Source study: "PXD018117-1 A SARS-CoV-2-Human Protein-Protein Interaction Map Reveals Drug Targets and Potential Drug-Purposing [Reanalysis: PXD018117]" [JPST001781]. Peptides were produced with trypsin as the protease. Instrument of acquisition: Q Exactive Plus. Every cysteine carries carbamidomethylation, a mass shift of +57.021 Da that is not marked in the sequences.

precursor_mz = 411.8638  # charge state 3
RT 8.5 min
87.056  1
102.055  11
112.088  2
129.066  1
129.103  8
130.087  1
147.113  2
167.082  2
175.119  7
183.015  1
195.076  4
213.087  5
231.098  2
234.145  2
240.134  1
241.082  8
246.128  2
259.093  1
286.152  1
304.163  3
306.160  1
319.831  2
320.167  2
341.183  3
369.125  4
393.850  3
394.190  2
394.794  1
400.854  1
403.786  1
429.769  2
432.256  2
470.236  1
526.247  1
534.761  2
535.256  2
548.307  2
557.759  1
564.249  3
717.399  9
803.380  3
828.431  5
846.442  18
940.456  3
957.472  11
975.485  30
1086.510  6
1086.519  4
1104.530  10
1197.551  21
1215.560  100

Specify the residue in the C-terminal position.
Arginine (R).

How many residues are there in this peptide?
It contains 9 residues.

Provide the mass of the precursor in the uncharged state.
By the relation M = (m/z − 1.00728) × 3, M is 1232.570 Da.

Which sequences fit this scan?
* EEEEREKER (99%)

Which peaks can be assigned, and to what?
102.055 is a1 | 112.088 is Imm-R-17 | 175.119 is y1 | 231.098 is a2 | 241.082 is b2-18 | 259.093 is b2 | 286.152 is y2-18 | 304.163 is y2 | 432.256 is y3 | 717.399 is y5 | 828.431 is y6-18 | 846.442 is y6 | 957.472 is y7-18 | 975.485 is y7 | 1086.519 is y8-18 | 1104.530 is y8